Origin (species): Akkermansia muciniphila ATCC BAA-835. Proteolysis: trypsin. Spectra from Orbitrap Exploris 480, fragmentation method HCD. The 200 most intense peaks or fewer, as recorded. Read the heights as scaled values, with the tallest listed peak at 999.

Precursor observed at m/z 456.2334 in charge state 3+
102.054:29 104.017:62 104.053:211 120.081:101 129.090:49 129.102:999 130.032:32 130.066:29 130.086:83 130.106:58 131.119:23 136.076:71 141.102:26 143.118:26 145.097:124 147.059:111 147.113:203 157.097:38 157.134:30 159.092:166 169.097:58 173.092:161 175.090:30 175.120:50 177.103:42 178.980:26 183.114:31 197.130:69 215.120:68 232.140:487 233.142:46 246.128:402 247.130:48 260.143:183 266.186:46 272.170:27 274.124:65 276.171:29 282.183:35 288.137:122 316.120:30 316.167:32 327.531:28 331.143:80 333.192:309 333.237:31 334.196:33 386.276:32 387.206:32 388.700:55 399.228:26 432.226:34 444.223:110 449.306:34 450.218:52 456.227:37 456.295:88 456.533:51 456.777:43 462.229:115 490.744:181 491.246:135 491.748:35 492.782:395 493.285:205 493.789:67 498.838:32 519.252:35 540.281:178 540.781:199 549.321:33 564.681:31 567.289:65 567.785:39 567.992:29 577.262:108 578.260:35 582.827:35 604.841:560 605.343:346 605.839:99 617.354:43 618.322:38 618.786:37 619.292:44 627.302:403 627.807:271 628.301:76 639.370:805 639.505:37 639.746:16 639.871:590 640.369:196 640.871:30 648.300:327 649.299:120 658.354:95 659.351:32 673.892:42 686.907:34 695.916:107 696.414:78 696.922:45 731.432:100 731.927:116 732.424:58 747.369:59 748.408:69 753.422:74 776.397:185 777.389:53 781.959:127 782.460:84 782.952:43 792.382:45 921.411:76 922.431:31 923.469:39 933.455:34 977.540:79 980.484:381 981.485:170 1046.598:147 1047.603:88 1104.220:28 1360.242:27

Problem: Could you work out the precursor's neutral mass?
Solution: 1365.678 Da, the result of (m/z minus 1.00728) times 3.

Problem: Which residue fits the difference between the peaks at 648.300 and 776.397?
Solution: gap=128.097; residue=lysine (K); residue mass=128.095

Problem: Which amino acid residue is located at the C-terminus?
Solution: Lysine (K)

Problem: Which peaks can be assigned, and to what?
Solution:
- 147.113: y1 +K
- 333.192: y2 +W
- 462.229: y3 +E
- 577.262: y4 +D
- 648.300: y5 +A
- 776.397: y6 +K
- 388.700: y6^2+
- 923.469: y7 +F
- 980.484: y8 +G
- 490.744: y8^2+
- 540.281: y9^2+ +V
- 627.302: y10^2+ +C[Propionamide]
- 288.137: b2 +IC[Propionamide]
- 387.206: b3 +V
- 444.223: b4 +G
- 129.102: y1-H2O
- 130.086: y1-NH3
- 316.167: y2-NH3
- 618.786: y10-NH3^2+
- 260.143: a2
- 331.143: C[Propionamide]VG internal
- 102.054: imm E
- 120.081: imm F
- 159.092: imm W
- 334.196: y2 M+1
- 491.246: y8^2+ M+1
- 491.748: y8^2+ M+2
- 540.781: y9^2+ M+1
- 619.292: y10-NH3^2+ M+1
- 627.807: y10^2+ M+1
- 649.299: y5 M+1
- 981.485: y8 M+1

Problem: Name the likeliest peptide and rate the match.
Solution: IC[Propionamide]VGFKADEWK, fairly confident, 90%

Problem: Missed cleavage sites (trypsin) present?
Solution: The number of missed sites is 1: after K6.

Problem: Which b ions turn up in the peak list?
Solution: b2, b3 and b4.

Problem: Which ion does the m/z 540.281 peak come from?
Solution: For m/z 540.281, the assignment is y9^2+: the last 9 residues (VGFKADEWK), charge 2+.